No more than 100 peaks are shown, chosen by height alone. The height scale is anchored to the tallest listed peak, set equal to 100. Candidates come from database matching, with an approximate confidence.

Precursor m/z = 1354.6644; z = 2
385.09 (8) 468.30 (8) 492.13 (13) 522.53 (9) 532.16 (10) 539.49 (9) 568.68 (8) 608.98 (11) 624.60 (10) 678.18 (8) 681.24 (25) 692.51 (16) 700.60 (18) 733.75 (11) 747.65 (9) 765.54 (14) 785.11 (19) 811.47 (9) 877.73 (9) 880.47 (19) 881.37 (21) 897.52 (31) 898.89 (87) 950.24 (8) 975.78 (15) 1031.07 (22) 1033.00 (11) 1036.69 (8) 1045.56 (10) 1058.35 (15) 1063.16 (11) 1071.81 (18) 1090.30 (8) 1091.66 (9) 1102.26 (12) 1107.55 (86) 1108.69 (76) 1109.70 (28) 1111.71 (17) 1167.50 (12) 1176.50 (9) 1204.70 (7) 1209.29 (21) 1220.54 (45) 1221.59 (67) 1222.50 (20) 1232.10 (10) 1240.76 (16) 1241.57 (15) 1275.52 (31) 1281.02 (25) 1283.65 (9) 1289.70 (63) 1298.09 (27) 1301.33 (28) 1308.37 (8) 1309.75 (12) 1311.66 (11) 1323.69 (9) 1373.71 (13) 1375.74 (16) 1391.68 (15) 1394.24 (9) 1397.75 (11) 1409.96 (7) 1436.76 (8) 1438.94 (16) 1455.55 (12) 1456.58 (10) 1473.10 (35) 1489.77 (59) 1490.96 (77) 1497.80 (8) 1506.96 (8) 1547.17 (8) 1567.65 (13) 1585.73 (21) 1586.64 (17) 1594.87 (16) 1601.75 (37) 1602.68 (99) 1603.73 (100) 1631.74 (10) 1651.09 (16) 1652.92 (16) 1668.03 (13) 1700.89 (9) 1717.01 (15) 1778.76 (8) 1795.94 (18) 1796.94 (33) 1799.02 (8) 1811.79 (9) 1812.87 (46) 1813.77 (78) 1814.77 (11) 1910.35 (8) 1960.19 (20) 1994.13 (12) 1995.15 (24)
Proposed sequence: DIFFNNC[Carbamidomethyl]FKNGMLPIPTPIEQVN, 90%
Modified residues: carbamidomethylation on C7
Explained intensity: 18%
Bond coverage: 6 of 22
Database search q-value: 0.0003
Protein match: 3-isopropylmalate dehydratase (leu2, O14289)
Taxon: Schizosaccharomyces pombe
Fragment ions: 897.52 = y8 | 1107.55 = y10 | 1220.54 = y11 | 1651.09 = y15 | 1036.69 = y18^2 | 1240.76 = y21^2 | 1058.35 = b8 | 1601.75 = b13 | 1811.79 = b15 | 880.47 = y8-17 | 1391.68 = y13-17 | 1283.65 = b10-17 | 1108.69 = y10 iso1

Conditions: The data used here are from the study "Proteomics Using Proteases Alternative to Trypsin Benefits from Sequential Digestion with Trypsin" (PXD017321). Organism: Schizosaccharomyces pombe OY26. Instrument used: LTQ Orbitrap Elite. Fragmentation used: CID. Expect fragment mass errors of up to 0.5 m/z.